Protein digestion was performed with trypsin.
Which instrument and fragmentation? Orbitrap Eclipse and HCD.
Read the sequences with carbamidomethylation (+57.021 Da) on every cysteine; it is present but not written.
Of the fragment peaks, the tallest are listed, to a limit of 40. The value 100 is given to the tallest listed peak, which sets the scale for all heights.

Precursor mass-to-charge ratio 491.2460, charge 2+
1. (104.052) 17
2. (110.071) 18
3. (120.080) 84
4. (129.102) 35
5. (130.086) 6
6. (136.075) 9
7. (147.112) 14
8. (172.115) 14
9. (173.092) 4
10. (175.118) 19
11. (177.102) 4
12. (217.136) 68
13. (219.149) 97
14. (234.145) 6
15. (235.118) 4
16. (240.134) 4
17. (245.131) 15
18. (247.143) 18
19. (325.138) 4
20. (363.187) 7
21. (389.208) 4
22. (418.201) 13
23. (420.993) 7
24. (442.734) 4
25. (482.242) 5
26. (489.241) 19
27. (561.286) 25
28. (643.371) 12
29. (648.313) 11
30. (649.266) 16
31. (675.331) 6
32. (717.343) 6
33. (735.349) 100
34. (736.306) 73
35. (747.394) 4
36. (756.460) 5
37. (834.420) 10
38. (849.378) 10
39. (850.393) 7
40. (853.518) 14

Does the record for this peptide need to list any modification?
No modifications to list.

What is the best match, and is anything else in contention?
FVSSPTSEK, probability 99%

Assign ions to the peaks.
imm(F): 120.080
y1-H2O: 129.102
y1-NH3: 130.086
y1: 147.112
a2: 219.149
b2: 247.143
y3: 363.187
prec-H2O++: 482.242
y5: 561.286
y6: 648.313
y7-H2O: 717.343
y7: 735.349
y8: 834.420

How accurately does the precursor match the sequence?
The deviation from the calculated m/z of 491.2480 is -4.1 ppm.

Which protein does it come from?
Cation-independent mannose-6-phosphate receptor (Igf2r, A0A8C2MX50), residues 551 to 559 (other genes whose proteins hold it: 1).

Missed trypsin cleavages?
The peptide contains none.

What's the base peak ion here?
m/z 735.349 is assigned as y7, that is, the last 7 residues (SSPTSEK), charge 1+.